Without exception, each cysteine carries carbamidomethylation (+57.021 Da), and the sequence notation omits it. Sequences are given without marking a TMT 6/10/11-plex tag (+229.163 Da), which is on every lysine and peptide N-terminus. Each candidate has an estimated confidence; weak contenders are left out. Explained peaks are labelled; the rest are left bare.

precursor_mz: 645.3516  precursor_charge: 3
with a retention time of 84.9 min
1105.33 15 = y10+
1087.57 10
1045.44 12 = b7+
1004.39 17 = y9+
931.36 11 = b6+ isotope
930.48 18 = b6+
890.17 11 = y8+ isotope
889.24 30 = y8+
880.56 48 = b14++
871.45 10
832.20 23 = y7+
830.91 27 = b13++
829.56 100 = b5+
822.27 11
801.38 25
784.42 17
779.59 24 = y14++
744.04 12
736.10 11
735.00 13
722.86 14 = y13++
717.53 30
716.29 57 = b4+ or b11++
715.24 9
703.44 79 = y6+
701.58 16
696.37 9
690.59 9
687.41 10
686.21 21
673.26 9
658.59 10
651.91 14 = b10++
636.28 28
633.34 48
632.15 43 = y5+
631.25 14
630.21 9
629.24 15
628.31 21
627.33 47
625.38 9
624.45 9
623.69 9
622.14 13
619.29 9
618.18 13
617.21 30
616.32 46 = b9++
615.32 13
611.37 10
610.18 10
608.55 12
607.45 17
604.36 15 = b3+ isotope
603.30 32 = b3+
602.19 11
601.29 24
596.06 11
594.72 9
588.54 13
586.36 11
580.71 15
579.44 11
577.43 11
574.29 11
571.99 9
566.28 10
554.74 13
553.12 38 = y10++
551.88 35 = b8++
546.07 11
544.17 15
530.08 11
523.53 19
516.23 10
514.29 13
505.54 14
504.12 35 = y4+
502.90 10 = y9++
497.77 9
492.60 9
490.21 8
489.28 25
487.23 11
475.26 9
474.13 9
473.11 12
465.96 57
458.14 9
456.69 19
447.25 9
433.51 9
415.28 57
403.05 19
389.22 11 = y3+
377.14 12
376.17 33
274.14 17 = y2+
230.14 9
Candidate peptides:
* FLILITDGEAQDDVR (confident, 99%)
Modified residues: only the fixed ones; Molecular formula: C83[13C]4H141N20[15N]O28; Precursor mass error: -1.5 ppm; Share of listed intensity explained: 41%; Cleavages seen: 13 of 14; Observed mass: 1933.033 Da

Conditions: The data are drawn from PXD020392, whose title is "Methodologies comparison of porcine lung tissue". The biological material was derived from Sus scrofa domesticus. Sample conditions: material: lung tissue; tmt mix: control and hydrogen sulfide inhalation lung samples; fraction: fraction 4. The proteins underwent trypsin digestion. Acquired on Orbitrap Fusion Lumos with CID. The fragment scans are low resolution (about ±0.5 m/z).